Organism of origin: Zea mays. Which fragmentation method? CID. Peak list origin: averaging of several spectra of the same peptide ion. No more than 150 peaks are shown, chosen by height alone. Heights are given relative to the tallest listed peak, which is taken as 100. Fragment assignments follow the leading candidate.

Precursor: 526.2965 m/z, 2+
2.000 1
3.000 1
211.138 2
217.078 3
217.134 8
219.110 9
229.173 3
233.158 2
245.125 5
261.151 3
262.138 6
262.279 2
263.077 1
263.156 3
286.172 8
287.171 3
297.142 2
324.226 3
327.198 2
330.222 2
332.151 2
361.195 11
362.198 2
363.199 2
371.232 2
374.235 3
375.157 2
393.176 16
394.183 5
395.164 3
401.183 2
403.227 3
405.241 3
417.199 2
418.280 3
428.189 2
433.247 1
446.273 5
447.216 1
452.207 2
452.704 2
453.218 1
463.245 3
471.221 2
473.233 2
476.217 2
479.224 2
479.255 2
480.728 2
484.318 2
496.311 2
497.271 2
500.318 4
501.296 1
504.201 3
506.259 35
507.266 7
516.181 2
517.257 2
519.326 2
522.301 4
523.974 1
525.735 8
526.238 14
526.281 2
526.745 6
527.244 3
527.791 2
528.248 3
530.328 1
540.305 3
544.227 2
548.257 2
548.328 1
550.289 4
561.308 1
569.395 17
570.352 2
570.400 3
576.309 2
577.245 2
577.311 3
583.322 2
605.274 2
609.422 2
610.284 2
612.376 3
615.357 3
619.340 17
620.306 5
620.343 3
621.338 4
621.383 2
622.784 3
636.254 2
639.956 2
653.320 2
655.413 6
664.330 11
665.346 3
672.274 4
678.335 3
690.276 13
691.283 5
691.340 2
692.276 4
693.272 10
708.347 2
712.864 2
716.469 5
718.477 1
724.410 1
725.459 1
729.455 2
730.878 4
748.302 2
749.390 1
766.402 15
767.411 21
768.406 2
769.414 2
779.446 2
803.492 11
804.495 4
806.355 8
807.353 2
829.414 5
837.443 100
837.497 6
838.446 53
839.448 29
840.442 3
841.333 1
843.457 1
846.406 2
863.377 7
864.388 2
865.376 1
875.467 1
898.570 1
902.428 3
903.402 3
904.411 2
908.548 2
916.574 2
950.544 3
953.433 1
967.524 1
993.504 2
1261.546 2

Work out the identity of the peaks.
y2 = 262.138 | y3 = 393.176 | y4 = 506.259 | y5 = 619.340 | y6 = 766.402 | y7 = 837.443 | b3 = 286.172 | y6-NH3 = 749.390 | internal-FLL = 374.235 | internal-LLMD = 473.233 | b3 iso1 = 287.171 | y3 iso1 = 394.183 | y4 iso1 = 507.266 | y5 iso1 = 620.343 | y7 iso1 = 838.446 | y7 iso2 = 839.448 | y7 iso3 = 840.442

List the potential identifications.
TIAFLLMDK
Confidence: secure

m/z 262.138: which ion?
m/z 262.138 corresponds to y2, i.e. the last 2 residues (DK), charge 1+.

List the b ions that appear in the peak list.
b3.

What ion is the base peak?
The m/z 837.443 peak is y7, meaning the last 7 residues (AFLLMDK), charge 1+.